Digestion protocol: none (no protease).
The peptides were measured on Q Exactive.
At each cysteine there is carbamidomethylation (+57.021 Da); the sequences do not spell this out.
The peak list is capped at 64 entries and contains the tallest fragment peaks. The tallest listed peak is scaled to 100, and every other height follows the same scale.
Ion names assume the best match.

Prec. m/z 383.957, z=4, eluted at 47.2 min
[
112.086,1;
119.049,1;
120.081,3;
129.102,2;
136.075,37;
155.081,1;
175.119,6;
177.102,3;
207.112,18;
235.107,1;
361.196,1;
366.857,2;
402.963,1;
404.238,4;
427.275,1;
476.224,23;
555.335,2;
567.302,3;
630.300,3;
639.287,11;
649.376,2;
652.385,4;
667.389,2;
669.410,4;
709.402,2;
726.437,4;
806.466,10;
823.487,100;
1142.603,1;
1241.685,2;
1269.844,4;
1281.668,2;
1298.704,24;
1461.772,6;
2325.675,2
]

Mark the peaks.
175.119 y1 +R | 669.410 y5 | 726.437 y6 +G | 823.487 y7 +P | 1241.685 y10 +FRD | 1298.704 y11 +G | 1461.772 y12 +Y | 235.107 b2 +AY | 427.275 y3-NH3 | 555.335 y4-NH3 | 652.385 y5-NH3 | 709.402 y6-NH3 | 806.466 y7-NH3 | 1281.668 y11-NH3 | 207.112 a2 | 155.081 PG internal | 361.196 GFR internal | 476.224 GFRD internal | 649.376 PGPQLR internal | 112.086 R-NH3 immonium | 120.081 F immonium | 136.075 Y immonium

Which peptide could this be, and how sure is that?
1. AYGFRDPGPQLRR, 99%

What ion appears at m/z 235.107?
Peak m/z 235.107 -> b2: the first 2 residues (AY), charge 1+.

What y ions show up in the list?
y1, y5, y6, y7, y10, y11 and y12.